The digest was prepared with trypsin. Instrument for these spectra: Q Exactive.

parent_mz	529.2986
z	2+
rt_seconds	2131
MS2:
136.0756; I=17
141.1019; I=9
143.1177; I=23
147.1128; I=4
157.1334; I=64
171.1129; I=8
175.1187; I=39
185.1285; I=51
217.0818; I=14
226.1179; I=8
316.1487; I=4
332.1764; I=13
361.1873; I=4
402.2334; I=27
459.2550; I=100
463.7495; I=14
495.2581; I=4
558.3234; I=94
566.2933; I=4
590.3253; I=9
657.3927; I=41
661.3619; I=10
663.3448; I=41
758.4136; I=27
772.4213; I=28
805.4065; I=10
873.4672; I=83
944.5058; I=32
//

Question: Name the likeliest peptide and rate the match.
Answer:
1. LATDVVGPSAK (99%)

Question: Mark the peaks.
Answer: 147.1128 y1 +K; 402.2334 y4 +PSA; 459.2550 y5 +G; 558.3234 y6 +V; 657.3927 y7 +V; 772.4213 y8 +D; 873.4672 y9 +T; 944.5058 y10 +A; 185.1285 b2 +LA; 463.7495 y10-H2O²⁺; 157.1334 a2; 217.0818 int TD; 316.1487 int TDV